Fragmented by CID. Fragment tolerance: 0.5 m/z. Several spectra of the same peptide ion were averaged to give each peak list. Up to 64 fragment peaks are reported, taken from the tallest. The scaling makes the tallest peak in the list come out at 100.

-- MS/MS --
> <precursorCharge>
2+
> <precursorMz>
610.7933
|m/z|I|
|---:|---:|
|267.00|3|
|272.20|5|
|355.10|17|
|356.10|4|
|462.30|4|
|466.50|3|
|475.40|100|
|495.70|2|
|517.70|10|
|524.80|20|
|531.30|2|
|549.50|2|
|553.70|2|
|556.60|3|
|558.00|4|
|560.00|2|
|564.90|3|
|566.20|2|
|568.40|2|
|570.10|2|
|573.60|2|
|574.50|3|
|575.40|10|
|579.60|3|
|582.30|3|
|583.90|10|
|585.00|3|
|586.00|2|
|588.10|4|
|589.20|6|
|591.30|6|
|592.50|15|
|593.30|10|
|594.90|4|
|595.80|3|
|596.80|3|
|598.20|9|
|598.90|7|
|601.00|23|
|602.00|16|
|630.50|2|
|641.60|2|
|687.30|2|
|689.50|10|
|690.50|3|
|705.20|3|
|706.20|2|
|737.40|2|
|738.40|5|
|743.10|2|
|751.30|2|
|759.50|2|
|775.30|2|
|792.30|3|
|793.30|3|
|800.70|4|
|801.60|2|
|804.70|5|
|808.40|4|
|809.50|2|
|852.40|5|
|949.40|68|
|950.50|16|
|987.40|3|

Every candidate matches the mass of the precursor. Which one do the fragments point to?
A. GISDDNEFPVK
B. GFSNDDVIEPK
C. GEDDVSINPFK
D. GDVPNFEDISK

D fits best. The b and y ion matches total 2 for A, 2 for B, 4 for C and 12 for D.

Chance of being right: 99%
Marked peaks:
* 272.20 = b3
* 462.30 = y4
* 475.40 = y8^2
* 524.80 = y9^2
* 582.30 = y10^2
* 591.30 = y5
* 738.40 = y6
* 852.40 = y7
* 949.40 = y8
* 950.50 = y8 13C
* 987.40 = b9